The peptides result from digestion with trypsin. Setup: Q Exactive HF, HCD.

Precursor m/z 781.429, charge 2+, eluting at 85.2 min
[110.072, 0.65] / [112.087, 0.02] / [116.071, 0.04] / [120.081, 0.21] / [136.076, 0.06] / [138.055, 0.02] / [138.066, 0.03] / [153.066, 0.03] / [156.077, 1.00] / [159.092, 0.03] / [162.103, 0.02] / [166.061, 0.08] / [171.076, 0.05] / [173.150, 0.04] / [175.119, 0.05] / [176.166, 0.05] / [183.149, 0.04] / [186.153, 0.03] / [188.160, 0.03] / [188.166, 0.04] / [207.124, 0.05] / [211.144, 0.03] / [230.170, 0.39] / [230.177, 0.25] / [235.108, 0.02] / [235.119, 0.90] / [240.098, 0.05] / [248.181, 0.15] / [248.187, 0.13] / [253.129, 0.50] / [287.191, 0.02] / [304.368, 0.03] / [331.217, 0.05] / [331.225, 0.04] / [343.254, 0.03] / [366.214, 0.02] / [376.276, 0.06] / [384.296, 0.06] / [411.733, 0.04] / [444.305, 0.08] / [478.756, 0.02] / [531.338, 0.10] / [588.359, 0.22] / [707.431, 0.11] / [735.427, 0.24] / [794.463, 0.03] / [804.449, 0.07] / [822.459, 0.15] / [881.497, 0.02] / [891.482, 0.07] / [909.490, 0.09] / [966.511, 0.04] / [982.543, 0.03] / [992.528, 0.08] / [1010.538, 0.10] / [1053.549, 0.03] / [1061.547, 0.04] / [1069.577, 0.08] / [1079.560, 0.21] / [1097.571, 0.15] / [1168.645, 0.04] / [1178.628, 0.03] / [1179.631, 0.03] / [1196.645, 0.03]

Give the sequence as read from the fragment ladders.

Precursor record: m/z 781.429 | charge 2+ | neutral mass 1560.843 Da.

y ladder (C-terminus first), start = water + proton (19.018):
y1 156.077: +137.059 = H
y2 253.129: +97.052 = P
y3 366.214: +113.085 = L/I
Last y ion to whole peptide (MH+): 1195.64 = a gap (residues unknown)

b ions read from the N-terminal end; the starting point is a proton (1.007):
b1 331.217: +330.210 = T with the terminal +229.16
b2 444.305: +113.088 = L/I
b3 531.338: +87.033 = S
b4 588.359: +57.021 = G
b5 735.427: +147.068 = F
b6 822.459: +87.032 = S
b7 909.490: +87.031 = S
b8 1010.538: +101.048 = T
b9 1097.571: +87.033 = S
b10 1196.645: +99.074 = V
Subtract the last b ion from the whole peptide (MH+, less water): 347.20 = a gap (residues unknown)

matched_peptide = [TMT6plex]-TLSGFSSTSVLPH; calculated_mass = 1560.835 Da. Note that the steps do not separate L from I.

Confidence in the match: 99%
Ion assignments:
imm. H 110.072
imm. F 120.081
y1-H2O 138.066
y1 156.077
int LP-CO 183.149
int LP 211.144
cleaved tag 230.170
int FS 235.108
y2-H2O 235.119
y2 253.129
b1 331.217
y3 366.214
b2 444.305
b3 531.338
b4 588.359
a5 707.431
b5 735.427
a6 794.463
b6-H2O 804.449
b6 822.459
a7 881.497
b7-H2O 891.482
b7 909.490
a8 982.543
b8-H2O 992.528
b8 1010.538
a9 1069.577
b9-H2O 1079.560
b9 1097.571
a10 1168.645
b10-H2O 1178.628
b10-H2O M+1 1179.631
b10 1196.645